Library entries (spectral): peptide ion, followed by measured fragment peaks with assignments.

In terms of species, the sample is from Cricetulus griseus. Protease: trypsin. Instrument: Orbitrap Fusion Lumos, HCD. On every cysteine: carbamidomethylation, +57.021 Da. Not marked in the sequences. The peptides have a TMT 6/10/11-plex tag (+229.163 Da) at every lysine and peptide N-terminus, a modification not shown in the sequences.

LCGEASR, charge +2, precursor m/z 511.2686
[141.102,6]
[155.126,4]
[157.109,3] <y1-H2O>
[158.092,24] <y1-NH3>
[159.077,5] <int(AS)>
[173.150,5]
[175.119,71] <y1>
[175.156,4]
[178.257,14]
[178.264,28]
[186.153,7]
[187.071,6] <int(GE)>
[188.160,7]
[194.128,4]
[218.059,3] <int(CG)>
[222.123,4]
[230.170,87] <cleaved tag>
[245.125,19] <y2-NH3>
[248.181,34]
[262.151,7] <y2>
[273.120,5]
[315.260,18] <a1>
[316.162,6] <y3-NH3>
[331.217,9]
[333.189,34] <y3>
[343.255,22] <b1>
[347.103,15] <int(CGE)>
[367.772,5]
[376.277,7]
[412.276,4]
[418.139,6] <int(CGEA)>
[465.764,7]
[490.259,3]
[494.234,8]
[496.264,6]
[502.264,21] <prec-H2O++>
[502.757,4] <prec-NH3++>
[503.228,4]
[503.286,22] <b2>
[519.253,12] <y5>
[560.307,24] <b3>
[578.417,4]
[661.354,33] <a4>
[662.258,6] <y6-NH3>
[679.283,36] <y6>
[685.908,5]
[689.350,82] <b4>
[732.391,10] <a5>
[760.387,31] <b5>
[778.396,3]
[792.367,24]
[819.422,9] <a6>
[846.380,12]
[847.418,14] <b6>
[849.394,10]
[850.386,6]
[863.405,74]
[863.474,4]
[863.499,5]
[864.496,6]
[865.408,45]
[866.504,5]
[867.412,100]
[867.481,3]
Estimated probability: 99%

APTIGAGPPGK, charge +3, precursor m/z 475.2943
[155.082,4] <int(GP)>
[171.113,2] <int(IG)>
[173.150,1]
[176.160,2]
[178.262,3]
[181.097,1] <int(PT-H2O)>
[188.160,1]
[199.108,2] <int(PT)>
[227.155,1]
[230.170,25] <cleaved tag>
[248.181,7]
[249.666,2]
[265.177,1]
[265.679,29] <y3++>
[273.213,9] <a1>
[283.697,2]
[292.702,1]
[297.694,3]
[301.208,27] <b1>
[306.700,1]
[314.205,19] <y4++>
[335.211,3]
[369.214,1] <int(PTIG)>
[373.222,3]
[375.235,2]
[376.276,20] <y1>
[390.235,1]
[398.260,2] <b2>
[432.294,1]
[433.297,28] <y2>
[443.282,1]
[455.282,3]
[470.274,1]
[471.313,5] <a3>
[481.298,11] <b3-H2O>
[498.306,1]
[499.309,33] <b3>
[512.340,1] <y3-H2O>
[529.348,3]
[530.350,100] <y3>
[540.371,1]
[568.367,2]
[584.397,10] <a4>
[594.382,2] <b4-H2O>
[612.392,11] <b4>
[627.403,14] <y4>
[641.419,1] <a5>
[651.403,1] <b5-H2O>
[668.412,1]
[669.414,43] <b5>
[684.425,6] <y5>
[712.456,9] <a6>
[740.451,16] <b6>
[769.477,3] <a7>
[797.472,22] <b7>
[812.483,1] <y7>
Estimated probability: 99%

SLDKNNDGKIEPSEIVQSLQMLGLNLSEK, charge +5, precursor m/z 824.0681
[120.081,12]
[136.076,7]
[173.128,6] <int(SL-CO)>
[175.119,5]
[178.257,16]
[178.264,23]
[198.087,6]
[200.139,6] <int(VQ-CO)>
[201.123,6] <int(SL)>
[228.134,11] <int(VQ)>
[230.170,29] <cleaved tag>
[242.150,5] <int(LQ)>
[248.181,12]
[285.156,4] <int(GLN)>
[297.156,5]
[329.183,6] <int(QSL)>
[376.276,43] <y1>
[475.344,5]
[504.770,4]
[505.319,23] <y2>
[545.314,8] <b3>
[574.340,4] <y3-H2O>
[591.688,7] <b10+++>
[592.351,70] <y3>
[623.346,16] <b7++>
[634.702,39] <b11+++>
[656.418,5]
[661.622,5]
[696.064,5] <b13+++>
[705.435,27] <y4>
[729.746,5]
[733.073,5]
[738.743,8]
[739.078,72] <b14+++>
[767.440,9]
[776.772,100] <b15+++>
[800.463,5]
[802.452,5] <y5-NH3>
[809.461,7]
[809.795,74] <b16+++>
[815.470,5]
[819.477,35] <y5>
[830.485,4] <b9++>
[843.151,5]
[852.482,48] <b17+++>
[875.156,5]
[875.489,52]
[881.492,31] <b18+++>
[913.184,12]
[919.189,6] <b19+++>
[924.862,6]
[932.562,6] <y6>
[951.548,16] <b11++>
[961.874,19] <b20+++>
[972.557,10] <y7-NH3>
[989.583,33] <y7>
[1102.666,6] <y8>
[1108.113,18] <b14++>
[1159.095,5]
[1164.654,21] <b15++>
[1214.189,18] <b16++>
[1245.685,6] <b7>
[1278.219,6] <b17++>
[1312.730,4] <b18-H2O++>
Estimated probability: 99%